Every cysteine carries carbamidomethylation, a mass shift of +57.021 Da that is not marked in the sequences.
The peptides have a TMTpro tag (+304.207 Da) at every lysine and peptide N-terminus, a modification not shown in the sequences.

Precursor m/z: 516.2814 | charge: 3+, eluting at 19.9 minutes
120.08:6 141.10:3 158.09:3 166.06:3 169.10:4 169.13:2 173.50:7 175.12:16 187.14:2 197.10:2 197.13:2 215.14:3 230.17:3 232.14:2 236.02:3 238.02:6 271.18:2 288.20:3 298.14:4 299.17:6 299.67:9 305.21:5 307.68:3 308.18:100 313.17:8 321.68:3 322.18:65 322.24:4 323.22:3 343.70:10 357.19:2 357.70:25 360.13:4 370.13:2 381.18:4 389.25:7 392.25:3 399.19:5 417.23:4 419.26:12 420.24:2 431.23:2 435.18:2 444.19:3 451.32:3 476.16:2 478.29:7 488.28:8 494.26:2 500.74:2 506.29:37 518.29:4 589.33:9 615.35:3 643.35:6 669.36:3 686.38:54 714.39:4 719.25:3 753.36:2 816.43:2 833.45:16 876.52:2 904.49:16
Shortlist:
1. NSHAFPAETIR | 99%
Molecular formula: C62[13C]7H108N18[15N]2O20
Precursor mass error: -0.0 ppm
Matched intensity: 65%
Bonds covered: 10 of 10
Protein: Leucine zipper protein 1 (Luzp1, Q9ESV1)
Species: Rattus norvegicus
Neutral mass: 1545.822 Da
Stretches of unproven order: none
Fragment ions:
120.08 6 imm F
141.10 3 int PA-CO
158.09 3 y1-NH3
166.06 3 ?
169.10 4 int PA
169.13 2 ?
173.50 7 ?
175.12 16 y1
187.14 2 int TI-CO
197.10 2 ?
197.13 2 int TI-H2O
215.14 3 int TI
230.17 3 ?
232.14 2 ?
236.02 3 ?
238.02 6 ?
271.18 2 y2-NH3
288.20 3 y2
298.14 4 int PAE
299.17 6 ?
299.67 9 ?
305.21 5 intact tag
307.68 3 ?
308.18 100 ?
313.17 8 b3-H2O²⁺
321.68 3 ?
322.18 65 b3²⁺
322.24 4 ?
323.22 3 ?
343.70 10 y6²⁺
357.19 2 ?
357.70 25 b4²⁺
360.13 4 ?
370.13 2 ?
381.18 4 ?
389.25 7 y3
392.25 3 ?
399.19 5 int PAET
417.23 4 y7²⁺
419.26 12 b1
420.24 2 ?
431.23 2 b5²⁺
435.18 2 ?
444.19 3 ?
451.32 3 ?
476.16 2 ?
478.29 7 a2
488.28 8 b2-H2O
494.26 2 ?
500.74 2 ?
506.29 37 b2
518.29 4 y4
589.33 9 y5
615.35 3 a3
643.35 6 b3
669.36 3 y6-NH3
686.38 54 y6
714.39 4 b4
719.25 3 ?
753.36 2 ?
816.43 2 y7-NH3
833.45 16 y7
876.52 2 ?
904.49 16 y8

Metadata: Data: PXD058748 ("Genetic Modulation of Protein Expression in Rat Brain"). Taxon: Rattus norvegicus. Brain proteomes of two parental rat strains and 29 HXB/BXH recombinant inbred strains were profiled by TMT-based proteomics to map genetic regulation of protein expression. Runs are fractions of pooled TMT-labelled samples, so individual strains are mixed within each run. Recorded for this sample: material: whole brain. Digestion was done with trypsin. Instrument: Orbitrap Fusion (fragmentation by HCD).